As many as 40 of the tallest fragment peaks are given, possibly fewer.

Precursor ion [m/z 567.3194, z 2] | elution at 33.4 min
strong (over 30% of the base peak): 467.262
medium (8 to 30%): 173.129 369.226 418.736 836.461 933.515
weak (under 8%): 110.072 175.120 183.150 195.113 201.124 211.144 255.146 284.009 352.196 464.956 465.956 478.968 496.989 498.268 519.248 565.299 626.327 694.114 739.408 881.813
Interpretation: SIPPLQEPPR, probability 99%
Modifications: none
Elemental formula: C51H84N14O15
Calculated monoisotopic mass: 1132.6241 Da
Intensity explained: 93%
Protein: ETS domain-containing protein Elk-4 (ELK4, P28324)
Peak identities: 173.13 (a2), 175.12 (y1), 183.15 (IP-28 internal), 195.11 (PP internal), 201.12 (b2), 211.14 (IP internal), 255.15 (y2-17), 352.20 (y3-17), 369.23 (y3), 418.74 (y7(2+)), 467.26 (y8(2+)), 498.27 (y4), 565.30 (PPLQE internal), 626.33 (y5), 739.41 (y6), 836.46 (y7), 933.52 (y8)

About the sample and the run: Sample source (organism): Homo sapiens. Precursors were fragmented using HCD.